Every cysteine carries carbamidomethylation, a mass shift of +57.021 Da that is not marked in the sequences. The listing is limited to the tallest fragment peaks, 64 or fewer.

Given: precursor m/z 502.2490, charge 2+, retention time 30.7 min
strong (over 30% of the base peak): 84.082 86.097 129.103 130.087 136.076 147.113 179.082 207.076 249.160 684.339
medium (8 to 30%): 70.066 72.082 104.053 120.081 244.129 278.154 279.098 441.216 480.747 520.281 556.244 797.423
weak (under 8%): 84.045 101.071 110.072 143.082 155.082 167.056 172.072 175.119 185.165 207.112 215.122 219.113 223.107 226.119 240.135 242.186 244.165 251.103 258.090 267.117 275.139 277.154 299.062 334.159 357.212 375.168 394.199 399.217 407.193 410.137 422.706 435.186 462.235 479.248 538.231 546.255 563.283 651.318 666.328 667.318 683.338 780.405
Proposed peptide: [+43.0058]-YIKDYMK
Confidence: 99%
Also possible: nothing close
Formula: C46H70N10O13S; Monoisotopic mass: 1002.4845 Da; Bond coverage: 6 of 6; Neutral mass: 1002.483 Da; Order taken from the database: none
Explained peaks: 147.113 is y1, 278.154 is y2, 441.216 is y3, 556.244 is y4, 684.339 is y5, 797.423 is y6, 399.217 is y6(2+), 207.076 is b1, 563.283 is b4, 129.103 is y1-18, 130.087 is y1-17, 538.231 is y4-18, 666.328 is y5-18, 667.318 is y5-17, 334.159 is y5-17(2+), 546.255 is b4-17, 179.082 is a1, 242.186 is int. IK, 244.129 is int. KD, 251.103 is int. DY-28, 279.098 is int. DY, 357.212 is int. IKD, 407.193 is int. KDY, 410.137 is int. DYM, 520.281 is int. IKDY, 84.082 is imm K-17, 86.097 is imm L/I, 104.053 is imm M, 136.076 is imm Y

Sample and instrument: The sample derives from Homo sapiens. Recorded for this sample: material: lung tissue; clinical group: lung squamous cell carcinoma tumor; method: label-free LC-MS/MS, Q Exactive, basic reversed-phase fractionation; fraction: bRPLC fraction 02. The proteins had been digested by trypsin. Fragmentation: HCD.